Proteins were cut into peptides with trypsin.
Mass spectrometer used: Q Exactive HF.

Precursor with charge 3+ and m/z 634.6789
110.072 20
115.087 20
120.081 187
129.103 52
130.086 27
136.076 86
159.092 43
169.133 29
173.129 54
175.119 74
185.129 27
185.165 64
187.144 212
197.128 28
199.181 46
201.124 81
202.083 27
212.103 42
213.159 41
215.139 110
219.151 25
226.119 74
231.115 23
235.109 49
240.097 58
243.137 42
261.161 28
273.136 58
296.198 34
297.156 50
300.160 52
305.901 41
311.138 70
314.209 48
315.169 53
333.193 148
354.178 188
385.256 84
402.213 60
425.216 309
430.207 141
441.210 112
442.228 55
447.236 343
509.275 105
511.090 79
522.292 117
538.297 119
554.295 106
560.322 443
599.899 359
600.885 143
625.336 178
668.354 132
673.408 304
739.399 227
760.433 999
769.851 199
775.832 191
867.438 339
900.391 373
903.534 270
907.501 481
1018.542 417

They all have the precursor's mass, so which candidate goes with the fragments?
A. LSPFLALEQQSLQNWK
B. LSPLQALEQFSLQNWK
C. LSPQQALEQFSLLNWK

Candidate C. Ion types: b and y; matched: 3 for A, 3 for B and 9 for C.

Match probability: 0.99
Ion assignments:
333.193	y2
447.236	y3
560.322	y4
673.408	y5
760.433	y6
907.501	y7
201.124	b2
554.295	b5
625.336	b6
129.103	y1-H2O
130.086	y1-NH3
430.207	y3-NH3
1018.542	y8-NH3
509.275	y8-H2O++
173.129	a2
185.129	internal AL
226.119	internal PQ
235.109	internal FS
296.198	internal SLL-H2O
314.209	internal SLL
354.178	internal PQQ
425.216	internal PQQA
441.210	internal SPQQ
442.228	internal QALE
538.297	internal PQQAL
120.081	imm(F)
159.092	imm(W)